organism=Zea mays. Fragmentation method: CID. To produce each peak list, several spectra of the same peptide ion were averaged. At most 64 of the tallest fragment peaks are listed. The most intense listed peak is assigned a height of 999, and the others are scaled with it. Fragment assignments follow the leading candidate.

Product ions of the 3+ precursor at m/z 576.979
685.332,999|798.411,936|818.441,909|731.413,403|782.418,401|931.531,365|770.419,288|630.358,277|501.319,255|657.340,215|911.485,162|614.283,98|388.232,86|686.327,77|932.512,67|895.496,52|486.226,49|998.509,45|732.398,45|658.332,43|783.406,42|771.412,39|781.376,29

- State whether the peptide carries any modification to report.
  No, there is none to report.

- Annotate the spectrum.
  388.232  y3 +VNR
501.319  y4 +I
630.358  y5 +E
731.413  y6 +T
818.441  y7 +S
931.531  y8 +L
486.226  b4
614.283  b5 +Q
685.332  b6 +A
798.411  b7 +L
911.485  b8 +L
998.509  b9 +S
781.376  b7-NH3
657.340  a6
770.419  a7
686.327  b6 M+1
771.412  a7 M+1

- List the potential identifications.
  AREEQALLSTEIVNR
Match probability: 0.99

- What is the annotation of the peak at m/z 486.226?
  At m/z 486.226 the ion is b4, which denotes the first 4 residues (AREE), charge 1+.

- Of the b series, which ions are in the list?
  b4, b5, b6, b7, b8 and b9.